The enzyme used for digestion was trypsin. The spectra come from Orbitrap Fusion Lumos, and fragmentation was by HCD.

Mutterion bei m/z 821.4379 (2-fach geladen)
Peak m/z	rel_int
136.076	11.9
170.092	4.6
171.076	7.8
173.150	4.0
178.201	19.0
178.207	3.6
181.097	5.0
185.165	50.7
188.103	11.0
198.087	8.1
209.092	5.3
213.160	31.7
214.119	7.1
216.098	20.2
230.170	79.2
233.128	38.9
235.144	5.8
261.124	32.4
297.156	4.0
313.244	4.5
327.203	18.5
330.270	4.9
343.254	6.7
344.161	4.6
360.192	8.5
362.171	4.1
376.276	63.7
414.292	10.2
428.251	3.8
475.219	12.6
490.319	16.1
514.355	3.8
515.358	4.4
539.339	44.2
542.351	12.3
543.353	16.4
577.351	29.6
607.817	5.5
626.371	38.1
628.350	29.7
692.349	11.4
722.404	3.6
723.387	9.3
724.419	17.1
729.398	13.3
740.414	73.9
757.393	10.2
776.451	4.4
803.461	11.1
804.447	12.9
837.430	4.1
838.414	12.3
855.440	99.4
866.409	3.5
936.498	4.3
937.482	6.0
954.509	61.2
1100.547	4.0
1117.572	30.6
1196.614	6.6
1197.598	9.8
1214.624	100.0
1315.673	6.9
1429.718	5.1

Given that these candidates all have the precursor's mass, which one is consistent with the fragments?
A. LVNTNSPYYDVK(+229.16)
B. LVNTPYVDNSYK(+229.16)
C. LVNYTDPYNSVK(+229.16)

Select B (LVNTPYVDNSYK(+229.16)). Totals of matched b and y ions: 8 for A, 14 for B and 5 for C.

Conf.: confident
Identified fragments:
376.28 → y1
539.34 → y2
626.37 → y3
740.41 → y4
855.44 → y5
954.51 → y6
1117.57 → y7
1214.62 → y8
607.82 → y8++
1315.67 → y9
1429.72 → y10
213.16 → b2
327.20 → b3
428.25 → b4
722.40 → y4-H2O
723.39 → y4-NH3
837.43 → y5-H2O
838.41 → y5-NH3
936.50 → y6-H2O
937.48 → y6-NH3
1100.55 → y7-NH3
1196.61 → y8-H2O
1197.60 → y8-NH3
185.17 → a2
188.10 → internal NT-CO
198.09 → internal NT-H2O
214.12 → internal VN
216.10 → internal NT
233.13 → internal PY-CO
261.12 → internal PY
344.16 → internal TPY-H2O
360.19 → internal PYV
362.17 → internal TPY
475.22 → internal PYVD
136.08 → immonium Y
230.17 → cleaved tag